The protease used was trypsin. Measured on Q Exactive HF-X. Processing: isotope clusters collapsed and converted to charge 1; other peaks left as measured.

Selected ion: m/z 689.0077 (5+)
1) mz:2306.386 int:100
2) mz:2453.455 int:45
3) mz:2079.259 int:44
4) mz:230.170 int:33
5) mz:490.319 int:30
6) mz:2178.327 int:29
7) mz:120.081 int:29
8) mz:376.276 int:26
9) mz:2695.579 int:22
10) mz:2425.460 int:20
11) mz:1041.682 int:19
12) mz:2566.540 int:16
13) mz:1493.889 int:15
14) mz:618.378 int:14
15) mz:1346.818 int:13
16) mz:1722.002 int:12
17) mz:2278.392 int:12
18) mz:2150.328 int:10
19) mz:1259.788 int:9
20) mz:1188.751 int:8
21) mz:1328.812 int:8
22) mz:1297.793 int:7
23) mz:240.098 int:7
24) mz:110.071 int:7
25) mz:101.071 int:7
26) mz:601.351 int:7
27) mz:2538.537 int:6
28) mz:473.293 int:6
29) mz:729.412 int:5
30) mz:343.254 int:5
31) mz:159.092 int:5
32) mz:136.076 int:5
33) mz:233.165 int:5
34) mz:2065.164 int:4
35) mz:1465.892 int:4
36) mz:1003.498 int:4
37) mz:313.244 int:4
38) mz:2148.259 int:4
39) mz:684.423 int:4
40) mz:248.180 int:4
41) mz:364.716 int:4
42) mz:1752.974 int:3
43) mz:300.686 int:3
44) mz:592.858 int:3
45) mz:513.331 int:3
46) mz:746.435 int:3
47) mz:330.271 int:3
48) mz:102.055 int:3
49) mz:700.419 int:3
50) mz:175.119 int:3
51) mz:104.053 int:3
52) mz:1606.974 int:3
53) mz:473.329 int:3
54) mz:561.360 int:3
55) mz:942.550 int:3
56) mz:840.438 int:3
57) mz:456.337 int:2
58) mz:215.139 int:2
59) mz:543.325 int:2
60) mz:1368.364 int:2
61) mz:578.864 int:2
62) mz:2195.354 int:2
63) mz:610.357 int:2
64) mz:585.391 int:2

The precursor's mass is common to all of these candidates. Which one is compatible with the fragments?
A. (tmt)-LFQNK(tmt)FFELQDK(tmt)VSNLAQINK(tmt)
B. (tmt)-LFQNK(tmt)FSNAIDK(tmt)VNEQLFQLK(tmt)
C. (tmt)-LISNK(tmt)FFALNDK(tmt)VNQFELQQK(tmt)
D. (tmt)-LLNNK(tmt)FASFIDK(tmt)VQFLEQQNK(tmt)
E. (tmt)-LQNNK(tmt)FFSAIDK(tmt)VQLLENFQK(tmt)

It's D: (tmt)-LLNNK(tmt)FASFIDK(tmt)VQFLEQQNK(tmt). The counts of b and y ions that match are 4 for A, 4 for B, 7 for C, 20 for D and 2 for E.

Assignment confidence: very strong
Fragment assignments:
101.071 → imm. Q
102.055 → imm. E
120.081 → imm. F
230.170 → cleaved tag
343.254 → b1
376.276 → y1
456.337 → b2
473.293 → y2-17
490.319 → y2
585.391 → int K(tmt)VQ
601.351 → y3-17
618.378 → y3
684.423 → b4
700.419 → int DK(tmt)VQ
729.412 → y4-17
746.435 → y4
1041.682 → b5
1188.751 → b6
1259.788 → b7
1328.812 → b8-18
1346.818 → b8
1465.892 → a9
1493.889 → b9
1606.974 → b10
1722.002 → b11
2079.259 → b12
2150.328 → a13
2178.327 → b13
2278.392 → a14
2306.386 → b14
2425.460 → a15
2453.455 → b15
2538.537 → a16
2566.540 → b16
2695.579 → b17